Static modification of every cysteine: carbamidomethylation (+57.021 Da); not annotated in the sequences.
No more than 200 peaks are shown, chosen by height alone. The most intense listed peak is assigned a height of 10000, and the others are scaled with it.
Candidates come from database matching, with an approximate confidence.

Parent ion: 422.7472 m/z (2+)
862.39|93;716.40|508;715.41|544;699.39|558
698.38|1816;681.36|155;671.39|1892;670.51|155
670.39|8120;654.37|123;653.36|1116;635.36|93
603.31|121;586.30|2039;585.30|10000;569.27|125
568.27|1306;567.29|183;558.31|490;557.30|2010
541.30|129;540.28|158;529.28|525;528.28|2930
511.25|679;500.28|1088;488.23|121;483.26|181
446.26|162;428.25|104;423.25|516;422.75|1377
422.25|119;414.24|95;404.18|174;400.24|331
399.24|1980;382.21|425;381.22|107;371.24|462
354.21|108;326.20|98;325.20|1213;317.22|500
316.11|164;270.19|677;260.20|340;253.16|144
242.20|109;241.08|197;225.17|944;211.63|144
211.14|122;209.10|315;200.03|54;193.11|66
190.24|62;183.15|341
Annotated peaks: 260.20 -> y2 +IK, 317.22 -> y3 +G, 446.26 -> y4 +E, 270.19 -> b2 +RI, 399.24 -> b3 +E, 528.28 -> b4 +E, 585.30 -> b5 +G, 698.38 -> b6 +I, 428.25 -> y4-18, 253.16 -> b2-17, 381.22 -> b3-18, 382.21 -> b3-17, 511.25 -> b4-17, 567.29 -> b5-18, 568.27 -> b5-17, 681.36 -> b6-17, 242.20 -> a2, 371.24 -> a3, 500.28 -> a4, 557.30 -> a5, 670.39 -> a6, 414.24 -> precursor-17^2+, 422.75 -> precursor^2+, 316.11 -> int(EEG), 400.24 -> b3 isotope, 423.25 -> precursor^2+ isotope, 529.28 -> b4 isotope, 558.31 -> a5 isotope, 569.27 -> b5-17 isotope, 586.30 -> b5 isotope, 671.39 -> a6 isotope, 699.39 -> b6 isotope
Candidate: RIEEGIK 80%
Measured neutral mass: 843.480 Da

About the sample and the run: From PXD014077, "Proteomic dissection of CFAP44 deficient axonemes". In terms of species, the sample is from Leishmania mexicana MHOM/GT/2001/U1103. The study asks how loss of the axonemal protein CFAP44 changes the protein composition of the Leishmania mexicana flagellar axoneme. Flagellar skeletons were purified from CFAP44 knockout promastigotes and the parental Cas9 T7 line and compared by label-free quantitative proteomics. Recorded for this sample: strain: MHOM/GT/2001/U1103 Cas9 T7; material: flagellar skeletons (axonemes) of promastigotes; genotype: parental (Cas9 T7); extract: detergent- and salt-insoluble flagellar skeleton fraction. For digestion, trypsin was used. Which instrument and fragmentation? Q Exactive and HCD.